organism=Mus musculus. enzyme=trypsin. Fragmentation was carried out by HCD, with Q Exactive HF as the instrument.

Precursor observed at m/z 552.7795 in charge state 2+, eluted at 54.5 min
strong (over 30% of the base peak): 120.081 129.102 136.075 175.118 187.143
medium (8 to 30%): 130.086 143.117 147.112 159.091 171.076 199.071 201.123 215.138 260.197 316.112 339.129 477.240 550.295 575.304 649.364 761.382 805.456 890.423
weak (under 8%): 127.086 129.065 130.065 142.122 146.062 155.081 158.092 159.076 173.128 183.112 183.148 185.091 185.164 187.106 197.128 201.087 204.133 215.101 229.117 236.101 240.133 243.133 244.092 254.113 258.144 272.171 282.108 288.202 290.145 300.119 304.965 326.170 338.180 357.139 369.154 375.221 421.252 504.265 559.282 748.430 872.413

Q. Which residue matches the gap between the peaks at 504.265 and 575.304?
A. That is a gap of 71.039, so it matches alanine (A) (residue mass 71.037).

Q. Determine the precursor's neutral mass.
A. 1103.544 Da, i.e. (m/z − 1.00728) × 2.

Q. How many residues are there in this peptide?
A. A total of 9 residues.

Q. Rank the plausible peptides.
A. TIEWAEDIK (prob. 99%)

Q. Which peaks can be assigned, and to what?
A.
| m/z | ion |
|---|---|
| 147.112 | y1 |
| 260.197 | y2 |
| 375.221 | y3 |
| 504.265 | y4 |
| 575.304 | y5 |
| 761.382 | y6 |
| 890.423 | y7 |
| 215.138 | b2 |
| 129.102 | y1-H2O |
| 130.086 | y1-NH3 |
| 872.413 | y7-H2O |
| 197.128 | b2-H2O |
| 326.170 | b3-H2O |
| 187.143 | a2 |
| 316.112 | int AED |
| 159.091 | immonium W |

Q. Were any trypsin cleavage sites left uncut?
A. None present.

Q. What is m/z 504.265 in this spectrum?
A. The annotation at m/z 504.265 is y4, which stands for the last 4 residues (EDIK), charge 1+.